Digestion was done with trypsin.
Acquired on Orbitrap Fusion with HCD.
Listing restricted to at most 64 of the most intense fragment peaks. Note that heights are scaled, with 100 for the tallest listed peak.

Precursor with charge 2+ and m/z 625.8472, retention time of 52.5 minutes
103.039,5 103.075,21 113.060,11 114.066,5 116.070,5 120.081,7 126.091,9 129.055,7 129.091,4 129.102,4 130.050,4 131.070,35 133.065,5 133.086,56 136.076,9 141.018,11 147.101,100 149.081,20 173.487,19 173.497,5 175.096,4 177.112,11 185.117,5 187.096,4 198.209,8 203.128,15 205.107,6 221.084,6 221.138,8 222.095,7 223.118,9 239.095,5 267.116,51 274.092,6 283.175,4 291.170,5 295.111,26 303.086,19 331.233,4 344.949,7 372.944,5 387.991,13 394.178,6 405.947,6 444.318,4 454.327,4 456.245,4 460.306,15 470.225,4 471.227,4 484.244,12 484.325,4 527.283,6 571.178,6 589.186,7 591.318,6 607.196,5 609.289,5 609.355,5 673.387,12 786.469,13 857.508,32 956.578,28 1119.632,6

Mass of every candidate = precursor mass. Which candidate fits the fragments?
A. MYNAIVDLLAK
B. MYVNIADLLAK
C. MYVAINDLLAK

C.

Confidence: 99%
Peak assignments: 129.10 (y1-H2O), 136.08 (immonium Y), 267.12 (a2), 295.11 (b2), 331.23 (y3), 394.18 (b3), 444.32 (y4), 456.25 (internal INDL), 673.39 (y6), 786.47 (y7), 857.51 (y8), 956.58 (y9), 1119.63 (y10)